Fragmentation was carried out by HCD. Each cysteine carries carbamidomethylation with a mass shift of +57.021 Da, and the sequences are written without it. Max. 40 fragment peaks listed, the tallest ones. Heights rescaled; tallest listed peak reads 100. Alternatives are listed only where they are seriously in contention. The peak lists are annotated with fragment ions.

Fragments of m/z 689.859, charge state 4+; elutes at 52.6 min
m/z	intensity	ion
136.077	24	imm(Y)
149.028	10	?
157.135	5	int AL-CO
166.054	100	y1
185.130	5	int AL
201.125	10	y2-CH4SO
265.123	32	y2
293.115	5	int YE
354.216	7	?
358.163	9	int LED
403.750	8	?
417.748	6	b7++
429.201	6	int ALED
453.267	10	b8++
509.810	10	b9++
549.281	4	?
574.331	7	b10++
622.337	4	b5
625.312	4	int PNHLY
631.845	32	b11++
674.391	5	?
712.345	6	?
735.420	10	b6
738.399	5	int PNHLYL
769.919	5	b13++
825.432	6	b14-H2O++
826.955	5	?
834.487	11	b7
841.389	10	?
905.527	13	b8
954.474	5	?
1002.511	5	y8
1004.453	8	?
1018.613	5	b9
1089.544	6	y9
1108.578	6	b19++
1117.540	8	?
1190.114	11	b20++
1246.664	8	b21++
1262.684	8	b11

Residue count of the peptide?
23 residues long.

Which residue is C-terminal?
It is methionine (M).

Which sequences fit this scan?
1. IKHENIVALEDIYESPNHLYLVM[+15.9949] (secure, 99%)